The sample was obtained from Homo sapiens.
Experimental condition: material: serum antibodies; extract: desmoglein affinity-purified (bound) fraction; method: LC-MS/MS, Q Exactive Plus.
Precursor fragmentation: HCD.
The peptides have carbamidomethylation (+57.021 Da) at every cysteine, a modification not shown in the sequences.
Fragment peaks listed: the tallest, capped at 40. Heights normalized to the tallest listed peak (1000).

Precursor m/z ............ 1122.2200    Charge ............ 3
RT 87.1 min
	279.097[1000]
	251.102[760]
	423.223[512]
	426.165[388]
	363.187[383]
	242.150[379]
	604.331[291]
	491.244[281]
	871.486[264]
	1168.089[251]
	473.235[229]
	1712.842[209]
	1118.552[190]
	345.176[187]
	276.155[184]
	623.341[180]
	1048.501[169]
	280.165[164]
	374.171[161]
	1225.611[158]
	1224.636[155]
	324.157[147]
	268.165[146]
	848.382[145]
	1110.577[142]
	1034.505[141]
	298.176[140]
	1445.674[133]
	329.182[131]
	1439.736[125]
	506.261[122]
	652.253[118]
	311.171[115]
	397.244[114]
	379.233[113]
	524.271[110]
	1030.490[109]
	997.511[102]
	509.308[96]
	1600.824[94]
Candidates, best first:
1. DYFPEPVTVSWN[+0.9840]SGALTSGVHTFPAVLQSSGL (45%)
2. DYFPEPVTVSWNSGALTSGVHTFPAVLQSSGL as its M+1 isotope (40%)
Identified fragments for the first candidate: int. LQ at 242.150 | a2 at 251.102 | int. PAV at 268.165 | y3 at 276.155 | b2 at 279.097 | int. PVT-18 at 280.165 | int. PVT at 298.176 | int. LQS-18 at 311.171 | int. PEP at 324.157 | int. LQS at 329.182 | y4-18 at 345.176 | y4 at 363.187 | int. FPE at 374.171 | int. PVTV at 397.244 | int. PEPV at 423.223 | b3 at 426.165 | y5-18 at 473.235 | y5 at 491.244 | int. PAVLQ at 509.308 | int. PEPVT at 524.271 | y6 at 604.331 | int. PEPVTV at 623.341 | b5 at 652.253 | b7 at 848.382 | y9 at 871.486 | b9-18 at 1030.490 | b9 at 1048.501 | y16 at 1600.824